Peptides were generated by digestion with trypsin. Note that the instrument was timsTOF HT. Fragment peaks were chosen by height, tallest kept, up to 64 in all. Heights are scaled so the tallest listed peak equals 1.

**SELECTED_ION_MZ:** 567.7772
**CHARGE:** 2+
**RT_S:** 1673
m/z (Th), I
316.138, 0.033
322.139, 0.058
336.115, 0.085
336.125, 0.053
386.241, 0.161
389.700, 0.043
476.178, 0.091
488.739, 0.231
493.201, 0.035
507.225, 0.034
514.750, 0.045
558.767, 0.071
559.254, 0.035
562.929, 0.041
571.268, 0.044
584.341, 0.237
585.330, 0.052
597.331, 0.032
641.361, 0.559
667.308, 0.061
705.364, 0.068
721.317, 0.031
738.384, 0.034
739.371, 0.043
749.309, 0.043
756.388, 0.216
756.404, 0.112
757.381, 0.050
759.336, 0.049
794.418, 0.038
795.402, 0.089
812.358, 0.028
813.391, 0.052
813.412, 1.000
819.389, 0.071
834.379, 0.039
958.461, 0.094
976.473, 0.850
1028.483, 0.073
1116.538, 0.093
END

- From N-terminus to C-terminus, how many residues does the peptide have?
  Its length is 12 residues.

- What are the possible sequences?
  * SAYGDGPTPAAK 0.99

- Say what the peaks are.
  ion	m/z
b3	322.14
y4	386.24
b5-18	476.18
y10(2+)	488.74
parent-18(2+)	558.77
y6	584.34
y7	641.36
a8	721.32
y8-18	738.38
b8	749.31
y8	756.39
y9-18	795.40
y9	813.41
y10-18	958.46
y10	976.47

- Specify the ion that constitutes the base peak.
  m/z 813.412 corresponds to y9, i.e. the last 9 residues (GDGPTPAAK), charge 1+.